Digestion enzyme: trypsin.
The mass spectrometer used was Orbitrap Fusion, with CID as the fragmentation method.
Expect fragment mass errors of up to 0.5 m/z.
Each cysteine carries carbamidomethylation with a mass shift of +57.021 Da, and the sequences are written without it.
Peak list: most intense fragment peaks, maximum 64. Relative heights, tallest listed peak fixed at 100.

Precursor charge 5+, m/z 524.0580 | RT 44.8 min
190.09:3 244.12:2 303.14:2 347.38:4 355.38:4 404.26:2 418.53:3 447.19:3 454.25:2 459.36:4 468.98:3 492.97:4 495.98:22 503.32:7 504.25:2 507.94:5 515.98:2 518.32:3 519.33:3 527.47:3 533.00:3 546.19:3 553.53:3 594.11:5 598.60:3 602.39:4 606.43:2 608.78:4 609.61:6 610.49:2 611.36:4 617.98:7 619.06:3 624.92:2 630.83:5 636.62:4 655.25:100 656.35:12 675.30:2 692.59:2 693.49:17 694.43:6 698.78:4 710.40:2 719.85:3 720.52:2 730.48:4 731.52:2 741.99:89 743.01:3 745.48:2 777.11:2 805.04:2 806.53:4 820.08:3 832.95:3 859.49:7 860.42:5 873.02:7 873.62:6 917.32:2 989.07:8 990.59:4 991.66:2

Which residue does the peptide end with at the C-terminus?
Lysine, written K.

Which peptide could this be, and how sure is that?
  QKPQEVPQENGM[+15.9949]EDPSISFSKPK (firm, 99%)

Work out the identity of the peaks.
495.98 -> y9++, 693.49 -> y6, 694.43 -> y6 13C, 611.36 -> b5, 459.36 -> y4, 990.59 -> y9, 806.53 -> y7, 710.40 -> b6, 991.66 -> y9 13C, 606.43 -> y5, 244.12 -> y2